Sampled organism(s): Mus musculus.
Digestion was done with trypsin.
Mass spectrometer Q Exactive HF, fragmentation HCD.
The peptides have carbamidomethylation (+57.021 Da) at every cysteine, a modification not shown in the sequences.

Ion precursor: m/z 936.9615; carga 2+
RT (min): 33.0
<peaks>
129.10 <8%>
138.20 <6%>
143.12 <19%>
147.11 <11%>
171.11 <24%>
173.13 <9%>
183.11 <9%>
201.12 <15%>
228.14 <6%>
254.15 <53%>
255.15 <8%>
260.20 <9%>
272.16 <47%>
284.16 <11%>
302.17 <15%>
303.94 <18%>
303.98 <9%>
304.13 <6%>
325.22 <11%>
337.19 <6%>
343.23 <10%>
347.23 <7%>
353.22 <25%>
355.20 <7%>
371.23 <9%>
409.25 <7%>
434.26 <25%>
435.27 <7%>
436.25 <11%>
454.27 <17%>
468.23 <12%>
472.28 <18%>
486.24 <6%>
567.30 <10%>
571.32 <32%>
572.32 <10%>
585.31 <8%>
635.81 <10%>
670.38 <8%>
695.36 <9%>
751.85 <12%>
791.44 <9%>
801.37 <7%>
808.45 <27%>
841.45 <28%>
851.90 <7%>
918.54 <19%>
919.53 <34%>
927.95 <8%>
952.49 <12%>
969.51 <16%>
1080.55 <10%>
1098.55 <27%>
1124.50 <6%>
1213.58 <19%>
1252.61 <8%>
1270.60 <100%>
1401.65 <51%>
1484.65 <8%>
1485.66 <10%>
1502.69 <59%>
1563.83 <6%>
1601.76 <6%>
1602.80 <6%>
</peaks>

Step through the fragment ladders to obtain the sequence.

From precursor m/z 936.9615 and charge 2+, the neutral mass comes to 1871.908 Da.

y series read C-terminus first; origin at water plus a proton (19.018):
y1 147.11: +128.09 = K
y2 260.20: +113.09 = L/I
y3 347.23: +87.03 = S
y4 434.26: +87.03 = S
y5 571.32: +137.06 = H
y6 670.38: +99.06 = V
y8 841.45: +171.07 = tentatively G + N, order unknown
y9 969.51: +128.06 = Q
y10 1098.55: +129.04 = E
y11 1213.58: +115.03 = D
y12 1270.60: +57.02 = G
y13 1401.65: +131.05 = M
y14 1502.69: +101.04 = T
y15 1601.76: +99.07 = V
Taking the last y ion from MH+ leaves 271.16 = an unread stretch

b ladder (N-terminus first), start = proton (1.007):
b2 171.11: +170.10 = tentatively A + V, or G + L/I, order unknown
b3 272.16: +101.05 = T
b4 371.23: +99.07 = V
b5 472.28: +101.05 = T

These steps get as far as [gap 170.10]TVTMGDEQ[gap 171.07]VHSSLK, leaving the gaps open. Any L could be I.

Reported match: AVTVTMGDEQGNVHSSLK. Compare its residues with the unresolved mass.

170.10: AV, 170.106 by calculation
171.07: GN, 171.064 by calculation
The whole peptide comes to 1871.905 Da, against 1871.908 measured.

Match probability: 99%
Ions assigned: 129.10 -> y1-H2O, 143.12 -> a2, 147.11 -> y1, 171.11 -> b2, 173.13 -> internal VT-CO, 183.11 -> internal VT-H2O, 201.12 -> internal VT, 254.15 -> b3-H2O, 260.20 -> y2, 272.16 -> b3, 284.16 -> internal TVT-H2O, 302.17 -> internal TVT, 343.23 -> a4, 347.23 -> y3, 353.22 -> b4-H2O, 371.23 -> b4, 434.26 -> y4, 454.27 -> b5-H2O, 472.28 -> b5, 571.32 -> y5, 585.31 -> b6-H2O, 635.81 -> y12^2, 670.38 -> y6, 751.85 -> y14^2, 801.37 -> y15^2, 841.45 -> y8, 851.90 -> y16^2, 927.95 -> parent-H2O^2, 952.49 -> y9-NH3, 969.51 -> y9, 1080.55 -> y10-H2O, 1098.55 -> y10, 1213.58 -> y11, 1252.61 -> y12-H2O, 1270.60 -> y12, 1401.65 -> y13, 1485.66 -> y14-NH3, 1502.69 -> y14, 1601.76 -> y15